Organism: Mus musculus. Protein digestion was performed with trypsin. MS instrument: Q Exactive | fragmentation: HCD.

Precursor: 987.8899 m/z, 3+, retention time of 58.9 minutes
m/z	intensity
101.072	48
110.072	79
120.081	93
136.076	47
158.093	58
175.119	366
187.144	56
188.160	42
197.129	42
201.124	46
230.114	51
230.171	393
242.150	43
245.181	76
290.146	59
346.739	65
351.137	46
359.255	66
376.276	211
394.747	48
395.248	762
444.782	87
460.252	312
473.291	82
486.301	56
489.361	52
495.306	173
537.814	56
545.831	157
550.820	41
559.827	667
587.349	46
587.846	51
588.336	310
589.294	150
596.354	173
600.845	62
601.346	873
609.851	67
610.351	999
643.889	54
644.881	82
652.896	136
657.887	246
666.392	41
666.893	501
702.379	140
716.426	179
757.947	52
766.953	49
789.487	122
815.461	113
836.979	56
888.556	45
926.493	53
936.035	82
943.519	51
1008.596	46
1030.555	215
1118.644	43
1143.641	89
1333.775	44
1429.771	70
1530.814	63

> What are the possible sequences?
- (+229.16)-K(+229.16)SDVTETLVTGTQLSQLIEGLDR, confident, 99%

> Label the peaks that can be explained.
b7++ at 610.351 | b7-H2O++ at 601.346 | b3++ at 395.248 | b6++ at 559.827 | b8++ at 666.893 | cleaved tag at 230.171 | y1+ at 175.119 | y4+ at 460.252 | b8-H2O++ at 657.887 | y9+ at 1030.555 | b9++ at 716.426 | b5++ at 495.306 | y5+ at 589.294 | y6+ at 702.379 | b3+ at 789.487 | y7+ at 815.461 | y10+ at 1143.641 | b4++ at 444.782 | y13+ at 1429.771 | y14+ at 1530.814 | y2+ at 290.146 | y1-NH3+ at 158.093 | b12-H2O++ at 836.979 | b5-H2O++ at 486.301 | y8-NH3+ at 926.493 | b10-H2O++ at 757.947 | y8+ at 943.519 | int. TQ at 230.114 | b10++ at 766.953 | Imm-Q at 101.072 | int. VT at 201.124 | b4+ at 888.556 | int. QL at 242.150 | b6+ at 1118.644 | b6-H2O++ at 550.820

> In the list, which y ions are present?
y1, y2, y4, y5, y6, y7, y8, y9, y10, y13 and y14.

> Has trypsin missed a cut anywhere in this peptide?
The chain stayed uncut after K1, which makes 1.

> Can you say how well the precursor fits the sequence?
Error +1.4 ppm vs. calculated m/z 987.8885.

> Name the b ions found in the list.
b3, b4, b5, b6, b7, b8, b9 and b10.